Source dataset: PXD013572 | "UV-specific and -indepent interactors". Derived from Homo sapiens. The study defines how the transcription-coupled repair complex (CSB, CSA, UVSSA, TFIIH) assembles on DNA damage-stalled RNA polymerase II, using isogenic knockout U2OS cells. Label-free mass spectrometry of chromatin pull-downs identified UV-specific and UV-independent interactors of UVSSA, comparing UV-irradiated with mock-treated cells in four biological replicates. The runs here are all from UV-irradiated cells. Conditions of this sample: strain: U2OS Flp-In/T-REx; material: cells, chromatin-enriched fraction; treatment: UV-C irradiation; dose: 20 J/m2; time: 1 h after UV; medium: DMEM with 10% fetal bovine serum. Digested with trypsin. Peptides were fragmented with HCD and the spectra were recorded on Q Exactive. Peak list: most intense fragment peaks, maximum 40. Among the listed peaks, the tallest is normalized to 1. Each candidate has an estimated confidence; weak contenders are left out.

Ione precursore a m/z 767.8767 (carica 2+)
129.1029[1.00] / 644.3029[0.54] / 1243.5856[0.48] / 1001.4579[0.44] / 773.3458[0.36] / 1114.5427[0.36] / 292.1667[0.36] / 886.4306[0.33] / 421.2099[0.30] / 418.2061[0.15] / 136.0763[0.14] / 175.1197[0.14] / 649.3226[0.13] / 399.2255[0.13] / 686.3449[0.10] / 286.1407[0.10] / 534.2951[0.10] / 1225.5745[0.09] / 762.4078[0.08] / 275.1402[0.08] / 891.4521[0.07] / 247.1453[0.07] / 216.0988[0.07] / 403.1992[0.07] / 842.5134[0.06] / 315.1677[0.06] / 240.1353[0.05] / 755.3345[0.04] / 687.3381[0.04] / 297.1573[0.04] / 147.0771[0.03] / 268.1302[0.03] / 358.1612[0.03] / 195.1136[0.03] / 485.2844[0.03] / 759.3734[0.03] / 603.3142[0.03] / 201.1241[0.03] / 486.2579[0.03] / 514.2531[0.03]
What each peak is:
- 175.1197: y1
- 418.2061: y4
- 644.3029: y6
- 773.3458: y7
- 886.4306: y8
- 1001.4579: y9
- 1114.5427: y10
- 1243.5856: y11
- 686.3449: y12++
- 292.1667: b2
- 421.2099: b3
- 534.2951: b4
- 649.3226: b5
- 762.4078: b6
- 891.4521: b7
- 755.3345: y7-H2O
- 1225.5745: y11-H2O
- 275.1402: b2-NH3
- 403.1992: b3-H2O
- 358.1612: internal-ELD
- 486.2579: internal-KELD
- 136.0763: imm Y
ID: YKELDIEPEGGER
Chance of being right: 99%
Mods: none | Theoretical neutral mass: 1533.7311 Da | Precursor error: +5.0 ppm | Backbone bonds with an ion: 9 of 12 | Source protein: UV-stimulated scaffold protein A (UVSSA, Q2YD98) | Position in protein: 378-390 | Organism: Homo sapiens | Residues the ladder does not order: P8-E9, G10-E12